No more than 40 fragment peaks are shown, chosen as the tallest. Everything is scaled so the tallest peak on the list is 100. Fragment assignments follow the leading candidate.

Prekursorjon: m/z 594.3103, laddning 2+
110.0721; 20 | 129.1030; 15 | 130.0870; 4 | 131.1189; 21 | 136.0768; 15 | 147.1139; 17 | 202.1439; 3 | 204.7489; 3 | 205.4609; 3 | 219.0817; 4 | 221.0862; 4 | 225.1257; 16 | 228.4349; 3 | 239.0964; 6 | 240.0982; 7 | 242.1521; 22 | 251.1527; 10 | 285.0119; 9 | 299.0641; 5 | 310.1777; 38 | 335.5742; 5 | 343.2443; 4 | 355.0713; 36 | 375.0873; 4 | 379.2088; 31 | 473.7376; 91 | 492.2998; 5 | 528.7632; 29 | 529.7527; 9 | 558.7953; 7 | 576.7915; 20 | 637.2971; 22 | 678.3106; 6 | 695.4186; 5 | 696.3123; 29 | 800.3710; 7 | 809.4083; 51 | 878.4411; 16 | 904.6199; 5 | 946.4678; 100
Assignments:
- y1, 147.1139
- y2, 310.1777
- y6, 809.4083
- y7, 946.4678
- y7^2+, 473.7376
- b2, 242.1521
- b3, 379.2088
- b4, 492.2998
- b7, 878.4411
- y1-H2O, 129.1030
- y1-NH3, 130.0870
- y5-H2O, 678.3106
- y8-H2O^2+, 528.7632
- b2-NH3, 225.1257
- internal HL, 251.1527
- immonium H, 110.0721
- immonium Y, 136.0768
ID: IQHLEQEYK
Posterior probability: 0.99
Calculated monoisotopic mass: 1186.5982 Da; Mass error: +6.6 ppm; Explained intensity: 69%; Protein match: Synaptonemal complex protein 1 (SYCP1, Q15431); Position in protein: 250-258; Species: Homo sapiens

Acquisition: Derived from Homo sapiens. Digest: trypsin. Fragmentation mode: HCD.